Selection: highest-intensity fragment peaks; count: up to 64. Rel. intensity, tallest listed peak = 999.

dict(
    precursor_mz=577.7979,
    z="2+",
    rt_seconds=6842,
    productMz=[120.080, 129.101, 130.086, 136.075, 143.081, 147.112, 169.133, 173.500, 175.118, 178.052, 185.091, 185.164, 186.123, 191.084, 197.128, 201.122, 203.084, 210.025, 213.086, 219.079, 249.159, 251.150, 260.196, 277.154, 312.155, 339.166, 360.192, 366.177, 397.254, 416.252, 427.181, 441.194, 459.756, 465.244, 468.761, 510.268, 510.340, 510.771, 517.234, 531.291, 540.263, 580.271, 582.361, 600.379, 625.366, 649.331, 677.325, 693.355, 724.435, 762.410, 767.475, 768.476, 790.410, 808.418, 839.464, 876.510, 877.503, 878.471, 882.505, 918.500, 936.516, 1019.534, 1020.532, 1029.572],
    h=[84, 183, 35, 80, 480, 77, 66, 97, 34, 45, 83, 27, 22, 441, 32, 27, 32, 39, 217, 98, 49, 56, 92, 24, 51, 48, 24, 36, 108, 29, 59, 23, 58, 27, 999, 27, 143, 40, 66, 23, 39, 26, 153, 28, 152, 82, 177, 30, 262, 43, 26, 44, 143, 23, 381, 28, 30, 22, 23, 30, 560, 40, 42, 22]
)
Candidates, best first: {"SMPDVDLHIK": "50%", "SMPDVDLHLK": "50%"}
Measured neutral mass: 1153.581 Da
Ions assigned (first sequence):
- y1-H2O, 129.101
- y1-NH3, 130.086
- y1, 147.112
- internal PD-CO, 185.091
- a2, 191.084
- internal PD, 213.086
- b2, 219.079
- internal LH, 251.150
- y2, 260.196
- internal PDV, 312.155
- internal DLH, 366.177
- y3, 397.254
- internal PDVD, 427.181
- y8-H2O++, 459.756
- internal VDLH, 465.244
- y8++, 468.761
- y4, 510.340
- internal PDVDL, 540.263
- y5, 625.366
- internal PDVDLH, 677.325
- y6, 724.435
- y7, 839.464
- y8-H2O, 918.500
- y8, 936.516

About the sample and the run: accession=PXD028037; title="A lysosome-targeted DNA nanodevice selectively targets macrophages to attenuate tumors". Source species: Mus musculus. The study asks why tumor-associated macrophages cross-present antigens poorly, linking this to hyperactive lysosomal cysteine protease activity, and tests a lysosome-targeted DNA nanodevice (E64-DNA) that inhibits these proteases in mouse tumor models. Proteomics compared whole-cell lysates of M1 and M2 bone marrow-derived macrophages and sorted M1-like and M2-like tumor-associated macrophages. Cells lysed in 4% sodium deoxycholate, reduced with DTT, alkylated with iodoacetamide, trypsin digested overnight, SDC removed by TFA precipitation, desalted on Oasis HLB µElution plate; LC-MS/MS on Orbitrap Fusion Lumos. The proteins had been digested by trypsin. Precursors were fragmented using HCD; instrument: Orbitrap Fusion Lumos.